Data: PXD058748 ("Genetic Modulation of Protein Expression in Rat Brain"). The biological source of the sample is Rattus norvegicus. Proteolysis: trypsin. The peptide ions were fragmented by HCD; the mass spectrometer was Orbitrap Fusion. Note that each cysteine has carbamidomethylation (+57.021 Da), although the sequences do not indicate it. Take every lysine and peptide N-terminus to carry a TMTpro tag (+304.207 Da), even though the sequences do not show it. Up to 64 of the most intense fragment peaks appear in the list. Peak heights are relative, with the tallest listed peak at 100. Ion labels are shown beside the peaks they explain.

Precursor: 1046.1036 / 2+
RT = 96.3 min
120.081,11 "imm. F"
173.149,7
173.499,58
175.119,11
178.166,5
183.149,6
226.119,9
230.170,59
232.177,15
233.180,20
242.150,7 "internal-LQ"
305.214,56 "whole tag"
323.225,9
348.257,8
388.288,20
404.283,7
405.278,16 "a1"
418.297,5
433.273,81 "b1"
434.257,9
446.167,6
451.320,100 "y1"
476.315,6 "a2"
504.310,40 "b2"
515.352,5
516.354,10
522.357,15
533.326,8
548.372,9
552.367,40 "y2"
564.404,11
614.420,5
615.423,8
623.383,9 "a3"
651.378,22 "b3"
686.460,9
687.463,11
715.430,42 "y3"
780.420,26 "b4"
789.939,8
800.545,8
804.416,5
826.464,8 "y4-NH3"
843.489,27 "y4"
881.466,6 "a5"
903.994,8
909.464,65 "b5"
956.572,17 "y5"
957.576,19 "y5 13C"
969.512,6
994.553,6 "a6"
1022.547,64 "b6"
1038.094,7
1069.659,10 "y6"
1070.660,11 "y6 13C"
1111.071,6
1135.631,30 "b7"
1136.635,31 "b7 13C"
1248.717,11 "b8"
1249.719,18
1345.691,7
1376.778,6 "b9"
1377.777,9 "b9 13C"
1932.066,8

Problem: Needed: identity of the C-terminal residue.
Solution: That is lysine (K).

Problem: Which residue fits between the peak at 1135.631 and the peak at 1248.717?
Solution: The gap amounts to 113.086; the matching residue is leucine or isoleucine (L/I) at residue mass 113.084.

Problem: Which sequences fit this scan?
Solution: QAFEEIILQYTK
How sure: 0.99

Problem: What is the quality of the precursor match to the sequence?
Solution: The m/z should be 1046.1027 in theory, so the error is +0.8 ppm.

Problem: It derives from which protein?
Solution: Autophagy-related protein 16-1 (Atg16l1, A0A0G2K9U6), residues 30 to 41; the same sequence is also encoded elsewhere (other genes: 1).

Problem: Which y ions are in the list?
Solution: y1, y2, y3, y4, y5 and y6.

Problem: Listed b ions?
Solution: b1, b2, b3, b4, b5, b6, b7, b8 and b9.